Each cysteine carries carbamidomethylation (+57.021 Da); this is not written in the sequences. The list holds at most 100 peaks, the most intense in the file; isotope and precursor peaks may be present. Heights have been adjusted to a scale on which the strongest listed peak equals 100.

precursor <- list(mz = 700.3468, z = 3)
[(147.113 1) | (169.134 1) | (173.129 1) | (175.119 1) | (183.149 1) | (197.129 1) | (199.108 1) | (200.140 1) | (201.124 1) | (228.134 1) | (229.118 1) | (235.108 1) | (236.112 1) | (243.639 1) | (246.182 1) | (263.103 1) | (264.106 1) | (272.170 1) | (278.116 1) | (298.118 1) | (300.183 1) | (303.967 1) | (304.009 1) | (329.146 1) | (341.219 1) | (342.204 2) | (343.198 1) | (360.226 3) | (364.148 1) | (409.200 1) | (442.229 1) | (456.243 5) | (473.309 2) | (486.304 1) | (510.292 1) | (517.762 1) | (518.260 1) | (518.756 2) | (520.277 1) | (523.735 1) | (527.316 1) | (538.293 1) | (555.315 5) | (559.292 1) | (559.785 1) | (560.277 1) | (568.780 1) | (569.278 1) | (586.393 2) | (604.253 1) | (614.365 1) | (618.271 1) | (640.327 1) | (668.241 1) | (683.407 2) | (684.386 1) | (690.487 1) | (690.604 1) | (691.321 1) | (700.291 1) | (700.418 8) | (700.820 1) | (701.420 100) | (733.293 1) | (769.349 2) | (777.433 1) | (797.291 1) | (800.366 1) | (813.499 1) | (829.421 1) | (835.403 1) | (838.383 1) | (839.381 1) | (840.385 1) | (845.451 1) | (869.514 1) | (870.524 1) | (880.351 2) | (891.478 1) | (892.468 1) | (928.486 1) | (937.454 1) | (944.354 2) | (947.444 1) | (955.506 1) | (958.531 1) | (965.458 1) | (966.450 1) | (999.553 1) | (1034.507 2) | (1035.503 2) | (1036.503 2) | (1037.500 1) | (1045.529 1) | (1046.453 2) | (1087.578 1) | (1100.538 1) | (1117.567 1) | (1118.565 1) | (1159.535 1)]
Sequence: QGPSQHLSFPENYQTLPR
Certainty: 0.90
Also possible: none
Modified residues: none
Molecular formula: C93H139N27O29
Bonds covered: 8 of 17
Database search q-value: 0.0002
Organism: Bos taurus
Precursor neutral mass: 2098.019 Da
Stretches of unproven order: Q1-S8, P10-E11, T15-L16
Fragment ions:
y1+	175.119
y2+	272.170
b8-H2O++	409.200
y4+	486.304
y9++	559.292
y5+	614.365
b6-NH3+	618.271
y6+	777.433
b8+	835.403
y7+	891.478
b9-NH3+	965.458
y9-NH3+	1100.538
y9+	1117.567
y9+ M+1	1118.565

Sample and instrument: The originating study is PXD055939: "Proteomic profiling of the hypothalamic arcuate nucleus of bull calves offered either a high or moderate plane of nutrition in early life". In terms of species, the sample is from Bos taurus. Recorded for this sample: material: hypothalamic arcuate nucleus. The digesting enzyme was trypsin. Spectra were recorded on Q Exactive HF using HCD fragmentation.